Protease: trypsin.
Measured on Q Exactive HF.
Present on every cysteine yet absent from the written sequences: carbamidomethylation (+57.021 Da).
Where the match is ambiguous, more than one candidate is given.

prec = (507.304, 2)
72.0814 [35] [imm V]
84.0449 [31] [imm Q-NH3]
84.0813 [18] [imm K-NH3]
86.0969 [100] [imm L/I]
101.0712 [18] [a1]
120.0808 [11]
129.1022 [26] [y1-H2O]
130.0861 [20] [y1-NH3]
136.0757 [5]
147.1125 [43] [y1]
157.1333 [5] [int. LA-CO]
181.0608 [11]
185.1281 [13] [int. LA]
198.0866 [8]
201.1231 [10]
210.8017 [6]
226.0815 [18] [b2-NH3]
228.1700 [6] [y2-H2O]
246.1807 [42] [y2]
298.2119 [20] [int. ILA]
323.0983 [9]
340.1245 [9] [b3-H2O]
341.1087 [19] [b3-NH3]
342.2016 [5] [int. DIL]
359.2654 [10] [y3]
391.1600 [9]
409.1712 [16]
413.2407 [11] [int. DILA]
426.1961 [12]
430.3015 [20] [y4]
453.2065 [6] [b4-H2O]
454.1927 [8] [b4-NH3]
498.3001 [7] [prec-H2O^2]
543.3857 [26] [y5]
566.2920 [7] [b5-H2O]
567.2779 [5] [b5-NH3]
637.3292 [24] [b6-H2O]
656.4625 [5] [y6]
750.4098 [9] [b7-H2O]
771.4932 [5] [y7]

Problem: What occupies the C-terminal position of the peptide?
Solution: It is lysine (K).

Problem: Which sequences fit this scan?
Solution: QNDILAIVK, probability 99%

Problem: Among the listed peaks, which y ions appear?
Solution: y1, y2, y3, y4, y5, y6 and y7.